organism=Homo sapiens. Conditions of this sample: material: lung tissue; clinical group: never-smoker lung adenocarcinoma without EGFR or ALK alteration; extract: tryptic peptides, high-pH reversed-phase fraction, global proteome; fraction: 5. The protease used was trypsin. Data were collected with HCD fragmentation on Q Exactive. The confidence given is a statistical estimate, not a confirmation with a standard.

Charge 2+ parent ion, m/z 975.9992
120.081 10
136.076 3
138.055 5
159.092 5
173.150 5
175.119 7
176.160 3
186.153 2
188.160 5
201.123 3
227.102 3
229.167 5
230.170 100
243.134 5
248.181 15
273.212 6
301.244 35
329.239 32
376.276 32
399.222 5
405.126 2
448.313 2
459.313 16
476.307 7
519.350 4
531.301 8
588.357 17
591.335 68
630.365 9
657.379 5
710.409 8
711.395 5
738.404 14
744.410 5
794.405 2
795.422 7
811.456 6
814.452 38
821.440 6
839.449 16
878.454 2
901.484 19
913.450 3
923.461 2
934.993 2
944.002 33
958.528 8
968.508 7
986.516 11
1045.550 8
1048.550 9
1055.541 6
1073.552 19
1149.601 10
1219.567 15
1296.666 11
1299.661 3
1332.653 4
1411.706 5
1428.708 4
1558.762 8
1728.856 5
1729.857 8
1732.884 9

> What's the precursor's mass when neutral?
1949.984 Da, from (m/z − 1.00728) × 2.

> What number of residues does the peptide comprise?
12 residues long.

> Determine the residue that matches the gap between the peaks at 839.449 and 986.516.
Observed difference: 147.067. Matching residue: phenylalanine (F). Residue mass: 147.068.

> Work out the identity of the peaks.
{"imm F": 120.081, "tag ion": 230.170, "a1": 301.244, "b1": 329.239, "y1": 376.276, "a2": 448.313, "y2-CH4SO": 459.313, "b2": 476.307, "y3-CH4SO": 588.357, "b3": 591.335, "a4": 710.409, "b4": 738.404, "a5": 811.456, "y5-CH4SO": 814.452, "b5-H2O": 821.440, "b5": 839.449, "y5": 878.454, "y6-CH4SO": 901.484, "precursor-CH4SO 2+": 944.002, "a6": 958.528, "b6-H2O": 968.508, "b6": 986.516, "a7": 1045.550, "y7-CH4SO": 1048.550, "b7-H2O": 1055.541, "b7": 1073.552, "y8-CH4SO": 1149.601, "y9-CH4SO": 1296.666, "y11-CH4SO": 1558.762}

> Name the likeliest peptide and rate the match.
  (tmt)-VFDFTFSPEEM(ox)K(tmt) [near certain, 99%]

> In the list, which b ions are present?
b1, b2, b3, b4, b5, b6 and b7.

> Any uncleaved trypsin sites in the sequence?
Count: 0.

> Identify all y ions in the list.
y1 and y5.

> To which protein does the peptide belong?
Aldo-keto reductase family 1 member A1 (AKR1A1, P14550), residues 276 to 287.